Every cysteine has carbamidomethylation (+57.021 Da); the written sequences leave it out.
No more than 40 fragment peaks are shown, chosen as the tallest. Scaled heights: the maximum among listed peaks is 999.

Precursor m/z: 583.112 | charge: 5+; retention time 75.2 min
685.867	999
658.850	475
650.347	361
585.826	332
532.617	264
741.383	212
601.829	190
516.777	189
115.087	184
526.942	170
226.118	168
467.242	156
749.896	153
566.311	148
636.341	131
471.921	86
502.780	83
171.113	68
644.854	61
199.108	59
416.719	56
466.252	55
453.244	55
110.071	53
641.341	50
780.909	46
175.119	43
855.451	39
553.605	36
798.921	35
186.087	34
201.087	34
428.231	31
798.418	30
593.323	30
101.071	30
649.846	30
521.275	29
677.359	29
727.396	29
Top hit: TPSDKPVAHVVANPQAEGQLQWLNRR, probable
Mods: none
Formula: C127H203N41O38
Calculated mass: 2910.5213 Da
Bond coverage: 11 of 25
Protein: Tumor necrosis factor (TNF, P01375)
Position in protein: 83-108
Taxon: Homo sapiens
Measured neutral mass: 2910.524 Da
Order not shown by the fragments: T1-P2, S3-H9, G18-R25
Fragment matches: y1 175.119 | y9^2 585.826 | y10^2 650.347 | y11^2 685.867 | y12^2 749.896 | y13^2 798.418 | y13^3 532.617 | y14^2 855.451 | b2 199.108 | b9^2 467.242 | b10^2 516.777 | b11^2 566.311 | b12^2 601.829 | b13^2 658.850 | b14^3 471.921 | y3-NH3 428.231 | y5-NH3 727.396 | y10-H2O^2 641.341 | y11-NH3^2 677.359 | y12-NH3^2 741.383 | b13-H2O^2 649.846 | a2 171.113 | AN internal 186.087 | AE internal 201.087 | PQ internal 226.118 | imm. Q 101.071 | imm. H 110.071 | y13^2 isotope 798.921

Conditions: The sample comes from Homo sapiens. UPS1 standard protein mixture spiked at 100, 300 or 600 fmol; shotgun LC-MS/MS on a Q Exactive. Peptides were produced with trypsin as the protease. Spectra were acquired by HCD fragmentation.